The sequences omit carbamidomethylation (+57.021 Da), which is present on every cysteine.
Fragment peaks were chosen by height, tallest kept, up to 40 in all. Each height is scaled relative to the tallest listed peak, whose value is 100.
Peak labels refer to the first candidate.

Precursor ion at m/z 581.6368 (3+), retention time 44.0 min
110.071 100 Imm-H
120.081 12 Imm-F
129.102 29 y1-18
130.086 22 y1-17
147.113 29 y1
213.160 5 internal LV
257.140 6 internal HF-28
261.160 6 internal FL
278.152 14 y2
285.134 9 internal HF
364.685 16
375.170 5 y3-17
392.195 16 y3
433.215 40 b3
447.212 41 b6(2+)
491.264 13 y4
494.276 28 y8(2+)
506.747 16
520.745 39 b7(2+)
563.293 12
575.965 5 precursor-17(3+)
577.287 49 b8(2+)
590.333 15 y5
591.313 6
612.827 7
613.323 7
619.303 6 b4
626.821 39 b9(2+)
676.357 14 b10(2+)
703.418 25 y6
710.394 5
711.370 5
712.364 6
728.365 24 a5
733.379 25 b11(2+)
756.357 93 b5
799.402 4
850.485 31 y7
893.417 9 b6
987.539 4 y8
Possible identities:
* FREWHHFLVVNMK 99%
Calculated mass: 1741.8875 Da | Bonds covered: 10 of 12 | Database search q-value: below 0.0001

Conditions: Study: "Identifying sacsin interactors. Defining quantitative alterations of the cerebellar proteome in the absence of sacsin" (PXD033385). Organisms in this study: Homo sapiens and Mus musculus. Experimental condition: strain: C57BL/6; material: cerebellum; genotype: Sacs knockout; extract: whole tissue lysate (8 M urea); method: Orbitrap Exploris 480. The proteins were cleaved with trypsin. For these spectra the fragmentation method was HCD.